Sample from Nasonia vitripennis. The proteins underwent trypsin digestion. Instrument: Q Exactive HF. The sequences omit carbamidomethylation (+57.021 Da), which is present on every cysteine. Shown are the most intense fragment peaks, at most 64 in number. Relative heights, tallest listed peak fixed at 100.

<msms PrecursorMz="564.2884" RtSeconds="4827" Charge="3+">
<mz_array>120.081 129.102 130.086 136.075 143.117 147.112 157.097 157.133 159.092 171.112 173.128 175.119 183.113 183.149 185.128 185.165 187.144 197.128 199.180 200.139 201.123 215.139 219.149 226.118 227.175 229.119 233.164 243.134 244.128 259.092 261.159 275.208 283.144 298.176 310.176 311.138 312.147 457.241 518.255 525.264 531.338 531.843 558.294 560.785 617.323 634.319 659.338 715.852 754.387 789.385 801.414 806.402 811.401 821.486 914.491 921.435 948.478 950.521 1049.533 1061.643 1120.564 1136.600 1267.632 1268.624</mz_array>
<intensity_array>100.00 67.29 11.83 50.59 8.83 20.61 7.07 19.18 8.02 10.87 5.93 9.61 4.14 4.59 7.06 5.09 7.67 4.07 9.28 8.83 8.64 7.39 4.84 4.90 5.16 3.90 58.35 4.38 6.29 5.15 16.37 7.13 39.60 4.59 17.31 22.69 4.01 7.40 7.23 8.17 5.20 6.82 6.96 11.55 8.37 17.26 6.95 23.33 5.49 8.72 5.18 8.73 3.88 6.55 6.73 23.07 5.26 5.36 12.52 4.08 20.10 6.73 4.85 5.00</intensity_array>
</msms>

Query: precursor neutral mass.
The value is 1689.843 Da, the product of (m/z − 1.00728) and 3.

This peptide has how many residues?
It has 13 residues.

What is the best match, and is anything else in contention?
LFYFAKDFTTFYK
Confidence in the match: 0.99

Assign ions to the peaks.
120.081 F immonium; 129.102 y(1)-H2O; 130.086 y(1)-NH3; 136.075 Y immonium; 147.112 y(1); 200.139 int AK; 233.164 a(2); 244.128 int KD; 261.159 b(2); 283.144 int FY-CO; 310.176 y(2); 311.138 int FY; 457.241 y(3); 525.264 y(8)^2; 558.294 y(4); 560.785 y(9)^2; 634.319 y(10)^2; 659.338 y(5); 715.852 y(11)^2; 789.385 y(12)^2; 806.402 y(6); 921.435 y(7); 1049.533 y(8); 1120.564 y(9); 1267.632 y(10); 1268.624 y(10) iso1